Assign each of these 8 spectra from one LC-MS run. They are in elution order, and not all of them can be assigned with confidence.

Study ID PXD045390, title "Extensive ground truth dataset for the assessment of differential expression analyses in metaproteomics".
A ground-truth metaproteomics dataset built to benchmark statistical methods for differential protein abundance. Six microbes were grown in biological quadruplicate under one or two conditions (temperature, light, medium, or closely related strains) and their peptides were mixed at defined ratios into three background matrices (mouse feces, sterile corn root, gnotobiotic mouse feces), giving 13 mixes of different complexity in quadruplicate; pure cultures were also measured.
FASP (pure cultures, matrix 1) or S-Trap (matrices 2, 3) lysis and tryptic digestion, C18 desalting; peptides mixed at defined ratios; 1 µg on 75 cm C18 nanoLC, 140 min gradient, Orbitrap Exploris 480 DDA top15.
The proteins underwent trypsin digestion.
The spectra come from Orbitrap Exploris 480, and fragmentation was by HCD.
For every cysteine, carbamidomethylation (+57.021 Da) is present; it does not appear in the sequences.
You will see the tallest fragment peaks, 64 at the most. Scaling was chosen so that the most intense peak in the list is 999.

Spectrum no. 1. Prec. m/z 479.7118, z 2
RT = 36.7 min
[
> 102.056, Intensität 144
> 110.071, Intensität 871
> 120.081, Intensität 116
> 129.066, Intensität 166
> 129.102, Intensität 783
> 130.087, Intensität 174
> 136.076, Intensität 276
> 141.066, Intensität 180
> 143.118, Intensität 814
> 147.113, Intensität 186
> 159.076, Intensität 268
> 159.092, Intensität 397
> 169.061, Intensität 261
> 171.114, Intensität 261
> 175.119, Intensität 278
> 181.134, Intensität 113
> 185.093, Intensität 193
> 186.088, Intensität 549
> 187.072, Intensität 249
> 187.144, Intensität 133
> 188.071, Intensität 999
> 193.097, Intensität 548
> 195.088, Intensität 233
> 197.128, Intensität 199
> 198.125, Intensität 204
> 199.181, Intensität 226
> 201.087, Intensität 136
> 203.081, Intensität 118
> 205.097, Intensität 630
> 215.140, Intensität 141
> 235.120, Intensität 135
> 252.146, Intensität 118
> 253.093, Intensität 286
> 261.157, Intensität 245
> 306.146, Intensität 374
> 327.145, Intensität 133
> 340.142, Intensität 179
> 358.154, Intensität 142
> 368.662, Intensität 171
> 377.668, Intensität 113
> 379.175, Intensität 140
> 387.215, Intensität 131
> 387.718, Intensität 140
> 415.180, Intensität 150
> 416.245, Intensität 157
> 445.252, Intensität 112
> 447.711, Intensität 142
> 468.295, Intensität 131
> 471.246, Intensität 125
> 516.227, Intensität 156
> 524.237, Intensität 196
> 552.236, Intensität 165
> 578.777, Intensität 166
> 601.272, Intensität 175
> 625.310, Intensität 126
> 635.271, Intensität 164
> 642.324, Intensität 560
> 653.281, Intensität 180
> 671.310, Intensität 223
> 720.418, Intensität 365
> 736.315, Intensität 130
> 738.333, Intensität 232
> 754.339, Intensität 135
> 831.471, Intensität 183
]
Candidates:
1) GYHGHTTW 98%
Annotation: 110.071 = immonium H, 136.076 = immonium Y, 159.092 = immonium W, 193.097 = a2, 203.081 = b2-H2O, 205.097 = y1, 306.146 = y2, 327.145 = b6^2, 340.142 = b3-H2O, 358.154 = b3, 368.662 = b7-H2O^2, 377.668 = b7^2, 415.180 = b4, 524.237 = a5, 552.236 = b5, 601.272 = y5, 635.271 = b6-H2O, 653.281 = b6, 736.315 = b7-H2O, 738.333 = y6, 754.339 = b7

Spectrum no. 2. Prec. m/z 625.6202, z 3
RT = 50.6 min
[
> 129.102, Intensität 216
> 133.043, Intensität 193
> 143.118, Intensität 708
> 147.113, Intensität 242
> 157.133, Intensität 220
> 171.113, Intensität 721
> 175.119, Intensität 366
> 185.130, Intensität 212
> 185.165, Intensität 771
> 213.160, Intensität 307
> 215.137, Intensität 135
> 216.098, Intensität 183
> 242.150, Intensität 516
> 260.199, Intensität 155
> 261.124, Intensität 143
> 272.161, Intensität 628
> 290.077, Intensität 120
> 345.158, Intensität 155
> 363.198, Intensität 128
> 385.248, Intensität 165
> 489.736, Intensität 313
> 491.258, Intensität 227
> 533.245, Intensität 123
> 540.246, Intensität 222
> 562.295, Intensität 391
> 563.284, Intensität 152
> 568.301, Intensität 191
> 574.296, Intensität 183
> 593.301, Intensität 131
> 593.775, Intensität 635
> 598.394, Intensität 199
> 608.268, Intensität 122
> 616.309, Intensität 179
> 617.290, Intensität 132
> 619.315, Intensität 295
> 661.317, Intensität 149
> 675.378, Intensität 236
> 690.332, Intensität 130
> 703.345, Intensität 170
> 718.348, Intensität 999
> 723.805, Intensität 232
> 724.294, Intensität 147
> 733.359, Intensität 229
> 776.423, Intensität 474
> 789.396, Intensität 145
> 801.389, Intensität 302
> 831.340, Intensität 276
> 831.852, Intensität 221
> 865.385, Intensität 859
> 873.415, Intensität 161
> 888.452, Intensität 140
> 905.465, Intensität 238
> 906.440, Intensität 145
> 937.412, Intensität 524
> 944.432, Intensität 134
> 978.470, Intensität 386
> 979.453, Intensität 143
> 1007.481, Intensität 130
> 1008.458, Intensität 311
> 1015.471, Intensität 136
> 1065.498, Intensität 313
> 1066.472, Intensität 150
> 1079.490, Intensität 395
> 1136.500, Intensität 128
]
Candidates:
1) VLSQTM[Oxidation]DGDAHTYTYR selected as M+1 35%
Annotation: 175.119 = y1, 185.165 = a2, 213.160 = b2, 533.245 = y9-H2O^2, 703.345 = y5, 723.805 = y12^2, 831.340 = y14^2, 1008.458 = y8-H2O, 1066.472 = y9-NH3

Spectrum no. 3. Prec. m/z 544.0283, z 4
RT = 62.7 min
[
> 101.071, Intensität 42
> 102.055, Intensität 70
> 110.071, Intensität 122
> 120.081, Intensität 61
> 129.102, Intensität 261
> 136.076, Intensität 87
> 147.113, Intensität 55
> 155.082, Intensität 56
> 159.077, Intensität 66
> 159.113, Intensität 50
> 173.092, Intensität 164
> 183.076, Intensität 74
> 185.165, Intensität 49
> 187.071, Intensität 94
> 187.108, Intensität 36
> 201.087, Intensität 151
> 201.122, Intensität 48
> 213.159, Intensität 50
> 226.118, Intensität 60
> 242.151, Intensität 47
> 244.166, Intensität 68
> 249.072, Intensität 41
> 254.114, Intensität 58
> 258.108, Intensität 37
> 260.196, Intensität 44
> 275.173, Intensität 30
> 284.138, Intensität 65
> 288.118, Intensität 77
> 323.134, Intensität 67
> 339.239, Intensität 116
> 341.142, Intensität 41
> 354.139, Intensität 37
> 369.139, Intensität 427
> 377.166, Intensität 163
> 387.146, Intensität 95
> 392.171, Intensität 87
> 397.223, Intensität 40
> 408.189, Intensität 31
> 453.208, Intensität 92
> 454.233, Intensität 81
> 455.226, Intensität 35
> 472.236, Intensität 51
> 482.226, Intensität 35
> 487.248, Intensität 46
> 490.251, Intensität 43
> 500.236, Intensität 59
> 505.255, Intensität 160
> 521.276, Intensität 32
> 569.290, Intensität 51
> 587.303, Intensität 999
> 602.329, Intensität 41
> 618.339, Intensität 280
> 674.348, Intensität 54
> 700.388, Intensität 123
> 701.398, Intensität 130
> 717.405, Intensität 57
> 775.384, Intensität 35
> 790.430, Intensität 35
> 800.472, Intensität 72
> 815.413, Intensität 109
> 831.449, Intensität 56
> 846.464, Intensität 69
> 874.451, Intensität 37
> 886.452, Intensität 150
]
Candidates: no confident match

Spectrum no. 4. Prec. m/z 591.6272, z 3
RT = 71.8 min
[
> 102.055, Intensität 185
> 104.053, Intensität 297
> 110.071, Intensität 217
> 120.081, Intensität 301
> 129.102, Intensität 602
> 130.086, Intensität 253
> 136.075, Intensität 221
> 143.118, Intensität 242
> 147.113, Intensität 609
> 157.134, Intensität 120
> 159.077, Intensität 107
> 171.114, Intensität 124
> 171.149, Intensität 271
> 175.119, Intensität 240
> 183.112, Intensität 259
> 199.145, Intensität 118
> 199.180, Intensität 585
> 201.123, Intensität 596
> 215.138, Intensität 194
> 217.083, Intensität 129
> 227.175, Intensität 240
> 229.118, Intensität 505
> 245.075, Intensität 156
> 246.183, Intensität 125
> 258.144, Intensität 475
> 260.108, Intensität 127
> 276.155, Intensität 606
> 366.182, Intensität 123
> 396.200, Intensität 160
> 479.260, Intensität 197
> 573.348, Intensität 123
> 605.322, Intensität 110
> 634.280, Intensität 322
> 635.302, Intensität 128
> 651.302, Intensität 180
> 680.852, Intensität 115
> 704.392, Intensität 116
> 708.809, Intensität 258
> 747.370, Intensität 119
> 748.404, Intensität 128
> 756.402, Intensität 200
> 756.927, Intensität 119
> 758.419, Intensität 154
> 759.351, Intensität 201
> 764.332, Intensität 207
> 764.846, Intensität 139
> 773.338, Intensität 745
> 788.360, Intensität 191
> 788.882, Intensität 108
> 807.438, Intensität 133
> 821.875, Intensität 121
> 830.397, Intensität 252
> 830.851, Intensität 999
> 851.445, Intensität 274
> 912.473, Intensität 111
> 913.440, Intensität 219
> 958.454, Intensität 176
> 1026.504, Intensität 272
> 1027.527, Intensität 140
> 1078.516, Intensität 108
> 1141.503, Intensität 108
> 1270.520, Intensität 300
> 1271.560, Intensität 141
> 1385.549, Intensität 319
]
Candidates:
1) IDNDDRIALLGSN[Deamidated]GNGK 40%
2) IDNDDRIALLGSNGN[Deamidated]GK 25%
Positional isomers that this scan does not fully resolve.
Annotation (first sequence): 129.102 = y1-H2O, 130.086 = y1-NH3, 147.113 = y1, 201.123 = a2, 229.118 = b2, 258.144 = int. LGS, 634.280 = y7, 747.370 = y8, 821.875 = y16-NH3^2, 830.397 = y16^2, 913.440 = b8, 1026.504 = b9, 1027.527 = y11-NH3

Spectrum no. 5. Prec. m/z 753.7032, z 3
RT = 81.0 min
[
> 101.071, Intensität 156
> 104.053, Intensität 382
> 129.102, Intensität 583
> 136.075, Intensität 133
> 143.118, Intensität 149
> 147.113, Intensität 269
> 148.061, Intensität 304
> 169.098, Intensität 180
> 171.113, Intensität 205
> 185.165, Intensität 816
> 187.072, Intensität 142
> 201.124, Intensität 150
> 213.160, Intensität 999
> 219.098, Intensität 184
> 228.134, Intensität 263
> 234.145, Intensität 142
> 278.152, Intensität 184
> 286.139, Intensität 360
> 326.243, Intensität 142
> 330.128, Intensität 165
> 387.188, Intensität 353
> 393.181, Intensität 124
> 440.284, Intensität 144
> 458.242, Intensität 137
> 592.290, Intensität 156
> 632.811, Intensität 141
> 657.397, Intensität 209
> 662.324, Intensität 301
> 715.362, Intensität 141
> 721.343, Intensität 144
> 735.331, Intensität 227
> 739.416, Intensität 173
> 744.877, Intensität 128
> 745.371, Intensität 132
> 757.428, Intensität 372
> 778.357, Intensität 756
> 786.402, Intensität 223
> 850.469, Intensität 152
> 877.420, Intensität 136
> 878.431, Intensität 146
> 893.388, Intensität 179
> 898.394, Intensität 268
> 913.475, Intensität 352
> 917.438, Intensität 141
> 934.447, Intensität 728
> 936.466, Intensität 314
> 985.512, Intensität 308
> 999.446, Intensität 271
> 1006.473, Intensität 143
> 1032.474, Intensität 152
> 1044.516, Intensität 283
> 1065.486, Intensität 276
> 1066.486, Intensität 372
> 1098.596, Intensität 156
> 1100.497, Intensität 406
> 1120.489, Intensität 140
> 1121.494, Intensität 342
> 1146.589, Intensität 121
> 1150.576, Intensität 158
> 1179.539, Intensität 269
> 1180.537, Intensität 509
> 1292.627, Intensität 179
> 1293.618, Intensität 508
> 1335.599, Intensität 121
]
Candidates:
1) KGTGAAVATPMLQ[Deamidated]DMAEKAPAAE 45%
2) KGTGAAVATPMLQDMAEKAPAAE selected as M+1 45%
Either deamidation, or the instrument picked a heavier isotope.
Annotation (first sequence): 104.053 = immonium M, 148.061 = y1, 169.098 = b2-NH3, 219.098 = y2, 387.188 = y4, 715.362 = y7, 739.416 = b9-H2O, 757.428 = b9, 786.402 = y8, 878.431 = y17-H2O^2, 917.438 = y9, 985.512 = b11, 1032.474 = y10, 1098.596 = b12

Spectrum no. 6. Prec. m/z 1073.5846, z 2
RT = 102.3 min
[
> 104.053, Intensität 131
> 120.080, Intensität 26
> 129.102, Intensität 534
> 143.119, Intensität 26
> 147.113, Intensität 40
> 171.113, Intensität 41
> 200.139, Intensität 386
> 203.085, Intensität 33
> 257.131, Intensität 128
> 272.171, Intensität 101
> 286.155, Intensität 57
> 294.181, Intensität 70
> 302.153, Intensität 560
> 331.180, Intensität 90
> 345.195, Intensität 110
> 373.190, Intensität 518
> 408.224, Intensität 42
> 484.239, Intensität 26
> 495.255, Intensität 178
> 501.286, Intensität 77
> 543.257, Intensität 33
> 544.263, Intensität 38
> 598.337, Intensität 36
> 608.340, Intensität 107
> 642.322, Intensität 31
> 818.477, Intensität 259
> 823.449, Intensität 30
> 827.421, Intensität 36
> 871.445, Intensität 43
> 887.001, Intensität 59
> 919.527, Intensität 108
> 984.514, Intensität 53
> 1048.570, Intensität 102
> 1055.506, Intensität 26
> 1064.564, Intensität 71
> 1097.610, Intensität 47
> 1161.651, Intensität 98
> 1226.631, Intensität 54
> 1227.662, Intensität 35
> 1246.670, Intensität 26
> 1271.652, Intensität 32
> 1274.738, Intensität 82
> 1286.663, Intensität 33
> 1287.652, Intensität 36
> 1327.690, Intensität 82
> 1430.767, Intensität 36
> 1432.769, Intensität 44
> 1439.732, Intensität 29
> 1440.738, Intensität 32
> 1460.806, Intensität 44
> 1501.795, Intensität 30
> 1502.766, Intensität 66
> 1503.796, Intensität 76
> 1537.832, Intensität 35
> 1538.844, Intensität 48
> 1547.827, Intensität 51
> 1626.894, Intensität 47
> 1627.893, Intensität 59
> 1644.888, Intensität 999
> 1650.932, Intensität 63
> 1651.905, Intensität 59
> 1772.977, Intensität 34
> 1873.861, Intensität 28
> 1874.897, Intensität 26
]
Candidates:
1) GLMAKPSGEIIETPIISNFK selected as M+1 99%
Annotation: 104.053 = immonium M, 120.080 = immonium F, 129.102 = y1-H2O, 143.119 = a2, 147.113 = y1, 171.113 = b2, 200.139 = int. AK, 203.085 = int. MA, 294.181 = y2, 302.153 = b3, 331.180 = int. MAK, 345.195 = a4, 373.190 = b4, 408.224 = y3, 484.239 = int. PSGEI, 495.255 = y4, 501.286 = b5, 598.337 = b6, 608.340 = y5, 818.477 = y7, 871.445 = b9, 887.001 = y16^2, 919.527 = y8, 984.514 = b10, 1048.570 = y9, 1064.564 = precursor-NH3^2, 1097.610 = b11, 1161.651 = y10, 1226.631 = b12, 1274.738 = y11, 1327.690 = b13, 1460.806 = y13, 1537.832 = b15, 1538.844 = b15 iso1, 1547.827 = y14, 1626.894 = y15-H2O, 1627.893 = y15-H2O iso1, 1644.888 = y15, 1650.932 = b16, 1772.977 = y16

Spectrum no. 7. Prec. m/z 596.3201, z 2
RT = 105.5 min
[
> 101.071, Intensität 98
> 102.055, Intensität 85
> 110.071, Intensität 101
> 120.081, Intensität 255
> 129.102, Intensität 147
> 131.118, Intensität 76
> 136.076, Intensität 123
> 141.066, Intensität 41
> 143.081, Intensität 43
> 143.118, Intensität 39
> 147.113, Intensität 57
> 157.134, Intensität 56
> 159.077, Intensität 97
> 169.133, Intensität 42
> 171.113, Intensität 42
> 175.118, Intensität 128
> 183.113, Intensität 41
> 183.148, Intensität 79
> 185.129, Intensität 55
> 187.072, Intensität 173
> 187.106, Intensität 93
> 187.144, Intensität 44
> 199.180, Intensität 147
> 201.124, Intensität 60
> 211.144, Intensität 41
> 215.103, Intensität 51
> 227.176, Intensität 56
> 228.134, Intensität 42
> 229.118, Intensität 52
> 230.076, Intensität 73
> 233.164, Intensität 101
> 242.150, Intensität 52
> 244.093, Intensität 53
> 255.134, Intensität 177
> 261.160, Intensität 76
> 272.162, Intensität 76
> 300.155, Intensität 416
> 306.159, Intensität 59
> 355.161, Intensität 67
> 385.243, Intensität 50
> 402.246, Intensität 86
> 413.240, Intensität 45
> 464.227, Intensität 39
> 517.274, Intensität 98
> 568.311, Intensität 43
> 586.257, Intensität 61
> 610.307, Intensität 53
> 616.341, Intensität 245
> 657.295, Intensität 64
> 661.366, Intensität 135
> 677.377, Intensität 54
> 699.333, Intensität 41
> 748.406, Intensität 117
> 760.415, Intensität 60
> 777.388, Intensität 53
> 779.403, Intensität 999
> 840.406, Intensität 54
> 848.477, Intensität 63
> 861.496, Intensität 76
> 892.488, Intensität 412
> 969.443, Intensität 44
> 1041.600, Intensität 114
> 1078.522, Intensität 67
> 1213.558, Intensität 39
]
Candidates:
1) N[Deamidated]ALIYVDNIR 80%
2) N[Deamidated]AIIYVDNIR 20%
These differ only by I and L, which have the same mass.
Annotation (first sequence): 136.076 = immonium Y, 157.134 = int. AL-CO, 159.077 = a2, 175.118 = y1, 185.129 = int. AL, 187.072 = b2, 187.106 = int. VD-CO, 199.180 = int. LI-CO, 215.103 = int. VD, 227.176 = int. LI, 228.134 = int. NI, 230.076 = int. DN, 272.162 = a3, 300.155 = b3, 385.243 = a4, 402.246 = y3, 413.240 = b4, 517.274 = y4, 616.341 = y5, 779.403 = y6, 892.488 = y7

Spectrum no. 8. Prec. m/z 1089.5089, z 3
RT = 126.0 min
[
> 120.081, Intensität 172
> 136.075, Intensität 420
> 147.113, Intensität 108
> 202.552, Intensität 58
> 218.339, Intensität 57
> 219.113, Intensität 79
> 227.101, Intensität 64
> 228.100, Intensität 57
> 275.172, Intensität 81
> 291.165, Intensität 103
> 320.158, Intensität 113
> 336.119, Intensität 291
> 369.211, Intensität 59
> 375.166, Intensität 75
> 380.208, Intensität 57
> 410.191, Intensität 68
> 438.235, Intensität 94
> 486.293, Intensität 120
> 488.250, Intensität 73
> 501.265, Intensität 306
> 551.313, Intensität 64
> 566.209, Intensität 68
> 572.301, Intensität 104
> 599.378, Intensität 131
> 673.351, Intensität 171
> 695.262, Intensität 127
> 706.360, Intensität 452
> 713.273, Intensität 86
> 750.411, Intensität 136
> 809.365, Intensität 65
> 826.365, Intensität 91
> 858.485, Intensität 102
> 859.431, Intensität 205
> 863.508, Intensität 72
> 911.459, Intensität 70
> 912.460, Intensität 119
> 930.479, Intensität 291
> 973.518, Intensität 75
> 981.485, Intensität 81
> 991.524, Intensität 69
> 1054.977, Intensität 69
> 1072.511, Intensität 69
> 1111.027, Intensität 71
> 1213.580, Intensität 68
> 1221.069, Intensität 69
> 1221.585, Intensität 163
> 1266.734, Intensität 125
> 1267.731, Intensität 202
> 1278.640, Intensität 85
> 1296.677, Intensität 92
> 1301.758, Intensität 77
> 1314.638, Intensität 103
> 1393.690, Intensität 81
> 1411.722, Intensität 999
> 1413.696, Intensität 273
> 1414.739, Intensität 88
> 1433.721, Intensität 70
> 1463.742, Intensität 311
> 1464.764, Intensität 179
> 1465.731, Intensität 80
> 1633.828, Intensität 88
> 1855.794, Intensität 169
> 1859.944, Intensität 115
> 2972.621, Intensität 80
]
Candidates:
1) DGYFTELGYIGSDATGSVPGPSTLWTAPEGAK and a sodium ion in place of a proton (+21.982 Da), position not fixed by the fragments 40%
Annotation: 120.081 = immonium F, 136.075 = immonium Y, 147.113 = y1, 227.101 = int. PE, 275.172 = y3, 336.119 = b3, 488.250 = int. STLW, 501.265 = y5, 572.301 = y6, 673.351 = y7, 695.262 = b6-H2O, 706.360 = y14^2, 713.273 = b6, 826.365 = b7, 859.431 = y8, 1111.027 = y23^2, 1221.069 = y25^2, 1296.677 = y13-H2O, 1393.690 = y14-H2O, 1411.722 = y14, 1855.794 = b18